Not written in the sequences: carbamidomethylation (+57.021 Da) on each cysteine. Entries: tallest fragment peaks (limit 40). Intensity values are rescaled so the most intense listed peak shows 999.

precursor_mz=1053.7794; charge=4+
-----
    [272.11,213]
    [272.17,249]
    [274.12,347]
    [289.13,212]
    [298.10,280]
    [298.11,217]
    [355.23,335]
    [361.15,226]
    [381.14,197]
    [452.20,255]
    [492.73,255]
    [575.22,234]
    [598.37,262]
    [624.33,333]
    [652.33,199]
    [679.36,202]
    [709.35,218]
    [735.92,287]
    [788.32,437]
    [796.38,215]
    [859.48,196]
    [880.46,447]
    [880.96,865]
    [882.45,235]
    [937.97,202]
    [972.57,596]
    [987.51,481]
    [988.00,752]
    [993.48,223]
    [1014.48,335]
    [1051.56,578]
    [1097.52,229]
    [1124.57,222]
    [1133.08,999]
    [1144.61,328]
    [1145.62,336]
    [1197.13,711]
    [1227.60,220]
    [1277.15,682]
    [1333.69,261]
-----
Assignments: y19^2+ at 1133.08; y15^2+ 13C at 880.96; y17^2+ 13C at 988.00; y20^2+ at 1197.13; y21^2+ at 1277.15; y8 at 972.57; y18^2+ at 1051.56; y17^2+ at 987.51; y15^2+ at 880.46; internal CL at 274.12; y10 13C at 1145.62; b3 at 355.23; b9 at 1014.48; a5 at 624.33; y10 at 1144.61; y13^2+ at 735.92; internal CH at 298.10; y5 at 598.37; y22^2+ at 1333.69; internal CKY at 452.20; y2 at 272.17; b10-18 at 1097.52; internal SCL at 361.15; y19-17^2+ at 1124.57; b6 at 709.35; b7 at 796.38; internal CK at 289.13; y16^2+ at 937.97; b5 at 652.33; y7 at 859.48
Matches:
- IIQCHGSFATASCLICKYKVDCEAVRGDIFNQVVPR (99%)
Modifications: only the fixed ones | Error: +8.3 ppm | Matched intensity: 83% | Backbone bonds with an ion: 19 of 35 | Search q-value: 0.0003 | Protein match: NAD-dependent protein deacetylase sirtuin-1 (SIRT1, Q96EB6) | Residues: 359-394 | Observed mass: 4211.088 Da | Order taken from the database: I1-Q3, C4-H5, F8-A9, T10-L14, C22-E23, A24-R26, G27-D28, F30-N31, Q32-V34, P35-R36

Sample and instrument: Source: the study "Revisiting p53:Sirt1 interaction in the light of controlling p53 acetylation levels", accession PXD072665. organism=Homo sapiens. The enzyme used for digestion was trypsin.